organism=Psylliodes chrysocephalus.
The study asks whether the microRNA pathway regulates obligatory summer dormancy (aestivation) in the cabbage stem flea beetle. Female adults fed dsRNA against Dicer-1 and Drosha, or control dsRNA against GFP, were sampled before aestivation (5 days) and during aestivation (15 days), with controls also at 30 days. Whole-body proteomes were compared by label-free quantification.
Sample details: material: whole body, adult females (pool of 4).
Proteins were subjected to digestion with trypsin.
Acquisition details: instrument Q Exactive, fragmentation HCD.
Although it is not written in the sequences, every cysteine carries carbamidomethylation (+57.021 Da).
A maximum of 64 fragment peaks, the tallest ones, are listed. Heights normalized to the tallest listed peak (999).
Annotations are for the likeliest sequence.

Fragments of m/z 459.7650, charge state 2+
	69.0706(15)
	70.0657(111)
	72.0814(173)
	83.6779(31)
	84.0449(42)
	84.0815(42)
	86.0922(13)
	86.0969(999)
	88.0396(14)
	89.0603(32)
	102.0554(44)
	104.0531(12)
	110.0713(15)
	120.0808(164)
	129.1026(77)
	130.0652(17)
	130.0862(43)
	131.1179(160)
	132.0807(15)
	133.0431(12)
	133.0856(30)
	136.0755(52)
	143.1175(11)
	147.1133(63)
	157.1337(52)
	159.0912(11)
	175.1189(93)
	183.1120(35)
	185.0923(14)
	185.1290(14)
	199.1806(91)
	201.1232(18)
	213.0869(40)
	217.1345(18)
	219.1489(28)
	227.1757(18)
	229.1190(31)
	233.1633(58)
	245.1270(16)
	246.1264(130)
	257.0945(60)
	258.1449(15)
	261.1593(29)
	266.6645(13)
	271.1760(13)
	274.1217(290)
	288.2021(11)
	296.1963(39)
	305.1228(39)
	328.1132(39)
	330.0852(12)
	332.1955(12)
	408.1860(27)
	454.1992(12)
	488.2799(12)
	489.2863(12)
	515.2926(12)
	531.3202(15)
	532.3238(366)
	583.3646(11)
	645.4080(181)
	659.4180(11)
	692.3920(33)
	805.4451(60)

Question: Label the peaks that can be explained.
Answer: {"175.1189": "y1", "288.2021": "y2", "532.3238": "y4", "266.6645": "y4²⁺", "645.4080": "y5", "805.4451": "y6", "274.1217": "b2", "271.1760": "y2-NH3", "515.2926": "y4-NH3", "246.1264": "a2", "217.1345": "int PF-CO", "233.1633": "int FL-CO", "245.1270": "int PF", "261.1593": "int FL", "70.0657": "imm P", "86.0969": "imm L/I", "120.0808": "imm F", "133.0431": "imm C(cam)"}

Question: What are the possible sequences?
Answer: LCLPFLR
Certainty: 98%

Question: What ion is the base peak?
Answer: The ion imm L/I accounts for m/z 86.0969: the immonium ion of leucine or isoleucine.

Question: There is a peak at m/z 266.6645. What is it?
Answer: The peak at m/z 266.6645 is the ion y4²⁺, which here means the last 4 residues (PFLR), charge 2+.

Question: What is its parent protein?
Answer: E3 ubiquitin-protein ligase (PSYICH_LOCUS861, A0A9P0CG08), residues 1690 to 1696.